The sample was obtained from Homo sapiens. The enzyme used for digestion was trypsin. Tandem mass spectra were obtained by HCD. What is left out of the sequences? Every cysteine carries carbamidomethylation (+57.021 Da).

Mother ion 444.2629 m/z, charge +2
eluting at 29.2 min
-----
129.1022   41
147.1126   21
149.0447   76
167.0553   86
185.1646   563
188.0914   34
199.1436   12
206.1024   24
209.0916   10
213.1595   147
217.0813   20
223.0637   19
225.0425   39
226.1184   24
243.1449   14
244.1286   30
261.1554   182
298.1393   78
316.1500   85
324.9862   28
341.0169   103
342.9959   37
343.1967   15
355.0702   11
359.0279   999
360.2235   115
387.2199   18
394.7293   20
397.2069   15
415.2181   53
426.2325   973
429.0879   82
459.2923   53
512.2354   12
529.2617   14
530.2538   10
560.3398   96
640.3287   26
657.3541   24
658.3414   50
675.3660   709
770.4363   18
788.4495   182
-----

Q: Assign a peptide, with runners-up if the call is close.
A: VLN[Deamidated]TVVNK
Estimated probability: 99%

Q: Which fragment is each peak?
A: y1-H2O = 129.1022, y1 = 147.1126, a2 = 185.1646, int VV = 199.1436, b2 = 213.1595, int N[Deamidated]T = 217.0813, y2-H2O = 243.1449, y2-NH3 = 244.1286, y2 = 261.1554, int N[Deamidated]TV-H2O = 298.1393, int N[Deamidated]TV = 316.1500, y3-NH3 = 343.1967, y3 = 360.2235, y7²⁺ = 394.7293, int N[Deamidated]TVV = 415.2181, y4 = 459.2923, y5 = 560.3398, y6-H2O = 657.3541, y6-NH3 = 658.3414, y6 = 675.3660, y7-H2O = 770.4363, y7 = 788.4495

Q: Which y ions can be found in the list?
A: y1, y2, y3, y4, y5, y6 and y7.

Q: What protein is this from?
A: Calpain-3 (CAPN3, P20807), residues 676 to 683.